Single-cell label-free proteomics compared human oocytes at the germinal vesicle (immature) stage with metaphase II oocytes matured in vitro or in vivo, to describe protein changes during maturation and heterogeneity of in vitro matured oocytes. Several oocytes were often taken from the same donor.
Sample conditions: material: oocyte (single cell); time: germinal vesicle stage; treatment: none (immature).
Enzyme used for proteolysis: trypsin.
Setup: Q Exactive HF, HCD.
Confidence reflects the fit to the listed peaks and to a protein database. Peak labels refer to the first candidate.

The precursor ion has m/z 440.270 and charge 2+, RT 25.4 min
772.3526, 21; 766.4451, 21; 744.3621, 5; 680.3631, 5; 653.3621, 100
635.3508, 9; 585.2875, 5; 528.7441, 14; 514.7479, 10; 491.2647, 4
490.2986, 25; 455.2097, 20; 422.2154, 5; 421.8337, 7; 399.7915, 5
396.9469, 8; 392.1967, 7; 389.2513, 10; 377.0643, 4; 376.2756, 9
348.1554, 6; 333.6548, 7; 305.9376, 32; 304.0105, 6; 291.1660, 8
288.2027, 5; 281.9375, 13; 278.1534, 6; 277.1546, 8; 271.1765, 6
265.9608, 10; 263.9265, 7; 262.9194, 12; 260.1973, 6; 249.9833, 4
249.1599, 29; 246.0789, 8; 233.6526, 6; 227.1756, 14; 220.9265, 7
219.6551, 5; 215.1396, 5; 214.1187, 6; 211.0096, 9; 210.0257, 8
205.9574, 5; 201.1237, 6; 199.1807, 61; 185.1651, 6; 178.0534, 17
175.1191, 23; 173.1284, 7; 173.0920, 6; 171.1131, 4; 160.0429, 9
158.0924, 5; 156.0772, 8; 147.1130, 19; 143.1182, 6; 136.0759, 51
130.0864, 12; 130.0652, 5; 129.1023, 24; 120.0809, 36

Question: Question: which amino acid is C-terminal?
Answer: R, arginine.

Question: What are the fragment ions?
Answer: {"175.12": "y1", "288.20": "y2", "389.25": "y3", "490.30": "y4", "653.36": "y5", "766.45": "y6", "227.18": "b2", "158.09": "y1-NH3", "271.18": "y2-NH3", "635.35": "y5-H2O", "199.18": "a2", "136.08": "imm. Y"}

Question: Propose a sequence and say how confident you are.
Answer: LLYTTLR [confident, 99%]

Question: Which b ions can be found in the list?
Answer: b2.